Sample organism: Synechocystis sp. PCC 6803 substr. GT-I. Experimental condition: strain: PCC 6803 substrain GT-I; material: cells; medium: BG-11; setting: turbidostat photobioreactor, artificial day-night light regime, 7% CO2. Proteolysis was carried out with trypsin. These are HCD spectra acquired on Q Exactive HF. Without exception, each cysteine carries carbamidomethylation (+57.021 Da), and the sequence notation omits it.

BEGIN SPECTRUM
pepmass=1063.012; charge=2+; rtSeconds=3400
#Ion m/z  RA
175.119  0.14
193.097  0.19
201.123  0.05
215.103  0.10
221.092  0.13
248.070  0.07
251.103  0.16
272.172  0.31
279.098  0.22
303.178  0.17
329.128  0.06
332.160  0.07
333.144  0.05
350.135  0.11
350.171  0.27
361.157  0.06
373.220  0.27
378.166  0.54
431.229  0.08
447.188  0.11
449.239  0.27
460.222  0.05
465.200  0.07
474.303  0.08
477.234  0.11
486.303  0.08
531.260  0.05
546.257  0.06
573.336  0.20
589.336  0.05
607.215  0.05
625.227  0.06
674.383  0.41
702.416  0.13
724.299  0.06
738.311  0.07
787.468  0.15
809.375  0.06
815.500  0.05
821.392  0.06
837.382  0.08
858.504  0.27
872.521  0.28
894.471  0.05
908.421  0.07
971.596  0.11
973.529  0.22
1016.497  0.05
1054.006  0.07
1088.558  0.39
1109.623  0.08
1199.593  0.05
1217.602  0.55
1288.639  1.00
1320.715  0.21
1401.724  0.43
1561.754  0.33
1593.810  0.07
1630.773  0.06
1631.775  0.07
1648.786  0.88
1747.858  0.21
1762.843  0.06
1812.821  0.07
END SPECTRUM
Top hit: VN(deam)YVSCLAEDDAITSLTPR 95%
Formula: C90H145N23O34S
Monoisotopic mass: 2124.0045 Da
Matched intensity: 76%
Bonds covered: 17 of 18
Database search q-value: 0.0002
Protein match: Metalloprotease slr1322 (slr1322, P74002)
Position in protein: 53-71
Taxon: Synechocystis sp.
Neutral mass: 2124.009 Da
Residues the ladder does not order: V1-N2
Fragment ions: y12 at 1288.639, y15 at 1648.786, y11 at 1217.602, b3 at 378.166, y13 at 1401.724, y6 at 674.383, y10 at 1088.558, y14 at 1561.754, y2 at 272.172, a4 at 449.239, y3 at 373.220, y8 at 858.504, a3 at 350.171, internal-N(deam)Y at 279.098, y9 at 973.529, y16 at 1747.858, y5 at 573.336, internal-N(deam)Y-CO at 251.103, y7 at 787.468, y1 at 175.119, b4 at 477.234, b2 at 215.103, y4 at 486.303, b7 at 837.382, y15-H2O M+1 at 1631.775, b8 at 908.421, internal-SC at 248.070, internal-N(deam)YVS at 465.200, prec-H2O++ at 1054.006, y15-H2O at 1630.773, b5-H2O at 546.257, internal-SCL at 361.157, b6 at 724.299, internal-VSCL at 460.222, y11-H2O at 1199.593, internal-SL at 201.123